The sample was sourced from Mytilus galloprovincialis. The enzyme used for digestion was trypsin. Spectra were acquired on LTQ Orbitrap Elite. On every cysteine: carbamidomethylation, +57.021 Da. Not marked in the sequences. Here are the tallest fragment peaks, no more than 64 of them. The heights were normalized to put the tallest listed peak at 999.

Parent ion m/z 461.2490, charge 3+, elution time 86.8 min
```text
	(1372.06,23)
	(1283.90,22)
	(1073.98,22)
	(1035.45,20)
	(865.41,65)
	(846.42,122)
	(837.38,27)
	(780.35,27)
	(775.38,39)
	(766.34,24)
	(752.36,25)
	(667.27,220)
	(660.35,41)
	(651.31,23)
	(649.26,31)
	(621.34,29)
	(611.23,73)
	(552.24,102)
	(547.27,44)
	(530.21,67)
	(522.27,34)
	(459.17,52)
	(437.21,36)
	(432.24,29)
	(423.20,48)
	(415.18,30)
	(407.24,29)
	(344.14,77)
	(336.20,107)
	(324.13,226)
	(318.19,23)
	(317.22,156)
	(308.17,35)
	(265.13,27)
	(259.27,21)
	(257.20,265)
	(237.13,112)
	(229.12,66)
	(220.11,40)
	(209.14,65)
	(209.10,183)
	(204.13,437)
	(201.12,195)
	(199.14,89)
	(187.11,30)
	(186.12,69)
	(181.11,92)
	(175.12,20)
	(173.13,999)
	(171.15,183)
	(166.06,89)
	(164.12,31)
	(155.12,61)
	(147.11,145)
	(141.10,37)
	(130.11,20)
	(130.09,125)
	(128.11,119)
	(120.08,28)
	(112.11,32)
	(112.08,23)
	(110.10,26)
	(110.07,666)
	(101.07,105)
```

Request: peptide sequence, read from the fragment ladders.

The neutral mass of the precursor (m/z 461.2490, 3+) is 1380.725 Da.

y series, C-terminal residue first, counted from water plus a proton (19.018):
y1 147.11: +128.09 = K
y2 204.13: +57.02 = G
y3 317.22: +113.09 = L/I
y4 432.24: +115.02 = D
y5 547.27: +115.03 = D
y6 660.35: +113.08 = L/I
y7 775.38: +115.03 = D
y8 846.42: +71.04 = A
Difference between MH+ and the last y ion: 535.31 = an unread stretch

Together the steps give [535.31]ADLDDLGK, with each open stretch written as its mass. Leu and Ile weigh the same, so both are written L.

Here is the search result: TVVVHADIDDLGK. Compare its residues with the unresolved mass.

- TVVVH: calculated 535.312, observed 535.31
Whole peptide: calculated 1380.725 Da, measured 1380.725.

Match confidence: secure, 99%
Peak assignments: 110.07: Imm-H; 130.09: y1-NH3; 147.11: y1; 171.15: internal-VV-CO; 173.13: a2; 181.11: internal-HA-CO; 186.12: y2-H2O; 187.11: y2-NH3; 199.14: internal-VV; 201.12: b2; 204.13: y2; 209.10: internal-HA; 209.14: internal-VH-CO; 229.12: internal-DI; 237.13: internal-VH; 308.17: internal-VHA; 317.22: y3; 324.13: internal-HAD; 336.20: internal-VVH; 344.14: internal-DID; 407.24: internal-VVHA; 415.18: internal-ADID; 423.20: internal-VHAD; 432.24: y4; 437.21: internal-HADI; 459.17: internal-DIDD; 547.27: y5; 660.35: y6; 775.38: y7; 846.42: y8